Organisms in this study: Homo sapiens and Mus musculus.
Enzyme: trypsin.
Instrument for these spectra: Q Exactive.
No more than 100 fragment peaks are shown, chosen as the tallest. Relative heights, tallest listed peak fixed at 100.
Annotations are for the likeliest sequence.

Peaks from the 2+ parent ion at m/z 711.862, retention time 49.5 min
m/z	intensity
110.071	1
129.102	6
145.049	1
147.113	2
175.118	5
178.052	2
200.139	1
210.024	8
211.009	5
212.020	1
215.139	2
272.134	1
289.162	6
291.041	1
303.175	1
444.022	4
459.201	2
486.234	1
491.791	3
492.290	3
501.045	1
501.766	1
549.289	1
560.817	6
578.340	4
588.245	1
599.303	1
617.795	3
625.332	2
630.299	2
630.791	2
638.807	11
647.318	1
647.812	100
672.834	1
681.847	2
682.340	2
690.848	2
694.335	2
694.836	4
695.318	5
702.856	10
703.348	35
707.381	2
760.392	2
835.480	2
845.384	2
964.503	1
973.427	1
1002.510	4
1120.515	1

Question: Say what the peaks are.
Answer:
- y1-H2O, 129.10
- y1, 147.11
- b3, 459.20
- y8++, 560.82
- y4, 578.34
- b4, 588.25
- y9++, 625.33
- b9-NH3++, 630.30
- b9++, 638.81
- p-H2O++, 702.86
- p-NH3++, 703.35
- y5, 707.38
- y6, 835.48
- b6, 845.38
- y7, 964.50
- b7, 973.43
- b8, 1120.52

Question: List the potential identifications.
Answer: [+42.0106]-MEREKEQFRK
Probability: 99%
Other contenders: none

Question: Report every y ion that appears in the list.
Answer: y1, y4, y5, y6, y7, y8 and y9.

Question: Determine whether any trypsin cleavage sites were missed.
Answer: 3 skipped, after R3, K5 and R9.

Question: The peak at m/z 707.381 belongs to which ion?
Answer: Assignment for m/z 707.381: y5, i.e. the last 5 residues (EQFRK), charge 1+.

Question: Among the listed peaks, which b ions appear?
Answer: b3, b4, b6, b7, b8 and b9.